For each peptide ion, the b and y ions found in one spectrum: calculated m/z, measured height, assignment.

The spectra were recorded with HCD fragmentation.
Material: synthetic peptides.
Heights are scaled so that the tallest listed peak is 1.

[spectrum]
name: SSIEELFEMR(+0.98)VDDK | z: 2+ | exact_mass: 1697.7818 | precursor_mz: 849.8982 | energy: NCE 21
Ion m/z            relative abundance label
262.140            0.11               y2
288.155            0.10               b3
377.167            0.54               y3
417.198            0.13               b4
476.235            0.46               y4
546.241            0.31               b5
633.320            0.28               y5
659.325            0.38               b6
762.866            0.25               y12++
764.361            0.39               y6
806.393            0.36               b7
893.403            0.63               y7
935.436            0.29               b8
1040.472           1.00               y8
1066.476           0.13               b9
1153.556           0.34               y9
1223.561           0.13               b10
1282.598           0.29               y10
1322.630           0.14               b11
1411.641           0.13               y11

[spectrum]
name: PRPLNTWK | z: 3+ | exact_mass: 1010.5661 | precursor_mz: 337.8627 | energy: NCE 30
Ion m/z            relative abundance label
127.584            0.05               b2++
147.113            0.41               y1
176.111            0.03               b3++
217.624            0.02               y3++
232.653            0.05               b4++
254.161            1.00               b2
289.674            0.09               b5++
333.192            0.32               y2
340.198            0.01               b6++
351.214            0.12               b3
379.713            0.05               y6++
434.240            0.21               y3
457.764            0.14               y7++
464.298            0.35               b4
548.283            0.16               y4
578.341            0.20               b5
661.367            0.11               y5
679.389            0.05               b6
758.420            0.02               y6

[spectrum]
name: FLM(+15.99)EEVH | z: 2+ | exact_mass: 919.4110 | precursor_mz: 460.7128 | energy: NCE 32
Ion m/z            relative abundance label
156.077            1.00               y1
255.145            0.41               y2
261.160            0.20               b2
330.637            0.07               y5++
384.188            0.14               y3
387.179            0.20               y6++
408.195            0.05               b3
513.230            0.29               y4
537.238            0.02               b4
660.266            0.85               y5
666.280            0.02               b5
773.350            0.20               y6

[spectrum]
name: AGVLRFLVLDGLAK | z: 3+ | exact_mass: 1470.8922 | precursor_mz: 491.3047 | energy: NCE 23
Ion m/z            relative abundance label
129.066            0.12               b2
147.113            0.02               y1
218.150            0.04               y2
228.134            0.12               b3
249.163            0.03               b5++
252.145            0.01               y5++
308.687            0.28               y6++
322.698            0.06               b6++
341.218            0.01               b4
358.221            0.18               y7++
379.240            0.46               b7++
388.255            0.16               y4
428.774            0.30               b8++
485.316            0.07               b9++
497.319            0.07               b5
503.282            0.53               y5
542.829            0.03               b10++
566.348            0.17               y10++
616.366            0.99               y6
622.890            1.00               y11++
644.388            0.12               b6
672.424            0.52               y12++
700.935            0.78               y13++
715.435            0.49               y7
757.472            0.38               b7
828.519            0.02               y8
856.540            0.21               b8

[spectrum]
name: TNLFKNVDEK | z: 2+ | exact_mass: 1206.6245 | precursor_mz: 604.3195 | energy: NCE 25
Ion m/z            relative abundance label
147.113            0.17               y1
216.098            0.83               b2
276.155            1.00               y2
329.182            0.33               b3
496.774            0.33               y8++
553.796            0.17               y9++
732.389            0.33               y6
879.457            0.50               y7
932.484            0.67               b8
992.541            0.17               y8